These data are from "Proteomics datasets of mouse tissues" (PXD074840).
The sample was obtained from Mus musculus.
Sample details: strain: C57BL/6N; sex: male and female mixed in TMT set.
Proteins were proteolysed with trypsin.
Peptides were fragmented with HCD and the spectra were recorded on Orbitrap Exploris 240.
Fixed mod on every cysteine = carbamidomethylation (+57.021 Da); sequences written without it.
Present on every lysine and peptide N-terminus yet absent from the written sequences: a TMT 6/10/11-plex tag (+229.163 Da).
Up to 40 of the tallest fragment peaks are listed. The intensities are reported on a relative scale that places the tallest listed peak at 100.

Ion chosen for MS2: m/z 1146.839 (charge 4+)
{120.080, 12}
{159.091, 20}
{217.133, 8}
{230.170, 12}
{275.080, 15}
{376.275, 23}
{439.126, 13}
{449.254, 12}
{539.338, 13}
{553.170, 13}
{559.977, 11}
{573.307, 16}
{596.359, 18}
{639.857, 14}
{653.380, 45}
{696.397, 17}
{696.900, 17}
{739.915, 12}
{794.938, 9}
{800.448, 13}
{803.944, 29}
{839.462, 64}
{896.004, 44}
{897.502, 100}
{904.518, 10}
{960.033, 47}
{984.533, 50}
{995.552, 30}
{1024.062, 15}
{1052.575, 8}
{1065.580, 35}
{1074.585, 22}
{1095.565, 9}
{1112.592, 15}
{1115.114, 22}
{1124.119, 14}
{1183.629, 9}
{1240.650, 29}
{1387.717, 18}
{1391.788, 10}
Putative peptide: DLDKANYLSQALQAGTVWINCYDVFGAQSPFGGYK, high
Molecular formula: C201[13C]12H318N47[15N]3O60S; Monoisotopic mass: 4583.3404 Da; Bonds covered: 23 of 34; Source protein: Aldehyde dehydrogenase, mitochondrial (Aldh2, P47738); Residues: 454-488; Species: Mus musculus; Order taken from the database: D1-D3, K4-Y7, W18-V24
Peaks accounted for: 376.275 [y(1)], 539.338 [y(2)], 596.359 [y(3)], 653.380 [y(4)], 800.448 [y(5)], 897.502 [y(6)], 449.254 [y(6)^2+], 984.533 [y(7)], 1112.592 [y(8)], 1183.629 [y(9)], 1240.650 [y(10)], 1387.717 [y(11)], 573.307 [b(3)], 639.857 [b(7)^2+], 1391.788 [b(8)], 696.397 [b(8)^2+], 739.915 [b(9)^2+], 803.944 [b(10)^2+], 839.462 [b(11)^2+], 896.004 [b(12)^2+], 960.033 [b(13)^2+], 995.552 [b(14)^2+], 1024.062 [b(15)^2+], 1074.585 [b(16)^2+], 1124.119 [b(17)^2+], 1095.565 [y(8)-NH3], 794.938 [b(10)-H2O^2+], 1065.580 [b(16)-H2O^2+], 1115.114 [b(17)-H2O^2+], 275.080 [internal-NC], 439.126 [internal-CYD], 553.170 [internal-NCYD], 120.080 [immonium F], 159.091 [immonium W], 230.170 [intact tag], 696.900 [b(8)^2+ 13C]